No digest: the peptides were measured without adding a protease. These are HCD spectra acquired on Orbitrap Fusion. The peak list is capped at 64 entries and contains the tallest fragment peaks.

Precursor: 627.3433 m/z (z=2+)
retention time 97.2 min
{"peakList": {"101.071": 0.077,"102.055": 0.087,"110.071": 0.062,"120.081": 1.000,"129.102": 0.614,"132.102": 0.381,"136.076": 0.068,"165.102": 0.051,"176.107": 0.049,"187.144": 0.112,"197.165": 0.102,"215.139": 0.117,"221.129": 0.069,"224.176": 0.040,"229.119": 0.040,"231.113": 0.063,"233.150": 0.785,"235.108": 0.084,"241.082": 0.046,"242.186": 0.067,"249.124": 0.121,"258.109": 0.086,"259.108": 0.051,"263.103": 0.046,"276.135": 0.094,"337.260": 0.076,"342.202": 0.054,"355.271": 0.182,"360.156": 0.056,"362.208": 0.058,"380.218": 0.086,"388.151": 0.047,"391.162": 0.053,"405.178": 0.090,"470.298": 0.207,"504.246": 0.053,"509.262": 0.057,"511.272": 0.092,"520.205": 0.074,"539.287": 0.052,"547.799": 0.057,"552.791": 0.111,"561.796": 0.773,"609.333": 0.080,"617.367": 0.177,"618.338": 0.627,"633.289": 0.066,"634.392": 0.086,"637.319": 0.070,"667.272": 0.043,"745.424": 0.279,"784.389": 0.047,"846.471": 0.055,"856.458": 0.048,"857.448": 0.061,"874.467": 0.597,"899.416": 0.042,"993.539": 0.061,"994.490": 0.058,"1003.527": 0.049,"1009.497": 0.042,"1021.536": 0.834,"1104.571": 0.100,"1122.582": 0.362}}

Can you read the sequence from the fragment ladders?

The 2+ precursor ion, m/z 627.3433, has neutral mass 1252.672 Da.

y series, C-terminal residue first, counted from water plus a proton (19.018):
y1 132.102: +113.084 = L/I
y2 233.150: +101.048 = T
y3 380.218: +147.068 = F
y4 509.262: +129.044 = E
y5 637.319: +128.057 = Q
y6 784.389: +147.070 = F
y7 899.416: +115.027 = D
From the last y ion to the intact peptide (MH+): 354.26 = a gap of unknown composition

b series (read from the N-terminus; start 1.007, a proton):
b2 242.186: +241.179 = a gap that could be K + L/I
b3 355.271: +113.085 = L/I
b4 470.298: +115.027 = D
b5 617.367: +147.069 = F
b6 745.424: +128.057 = Q
b7 874.467: +129.043 = E
b8 1021.536: +147.069 = F
b9 1122.582: +101.046 = T
Remainder from the last b ion to MH+ minus water: 113.09 = L/I

Combined: [241.179]LDFQEFTL. These steps give only the mass of each gap. L = Leu or Ile.

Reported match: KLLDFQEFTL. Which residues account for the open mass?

- KL: calculated 241.179, observed 241.179
Its calculated mass is 1252.670 Da, and the precursor gives 1252.672.

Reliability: very high
What each peak is:
101.07  imm. Q
102.06  imm. E
120.08  imm. F
132.10  y1
215.14  y2-H2O
221.13  int(FT-CO)
224.18  b2-H2O
229.12  int(LD)
231.11  int(FT-H2O)
233.15  y2
235.11  int(DF-CO)
242.19  b2
249.12  int(FT)
258.11  int(QE)
263.10  int(DF)
276.14  int(FQ)
337.26  b3-H2O
342.20  int(LLD)
355.27  b3
362.21  y3-H2O
380.22  y3
391.16  int(DFQ)
405.18  int(FQE)
470.30  b4
504.25  int(LDFQ)
509.26  y4
511.27  b8^2
520.21  int(DFQE)
552.79  b9-H2O^2
561.80  b9^2
617.37  b5
618.34  prec-H2O^2
637.32  y5
745.42  b6
784.39  y6
846.47  a7
856.46  b7-H2O
857.45  b7-NH3
874.47  b7
899.42  y7
993.54  a8
994.49  y8-H2O
1003.53  b8-H2O
1021.54  b8
1104.57  b9-H2O
1122.58  b9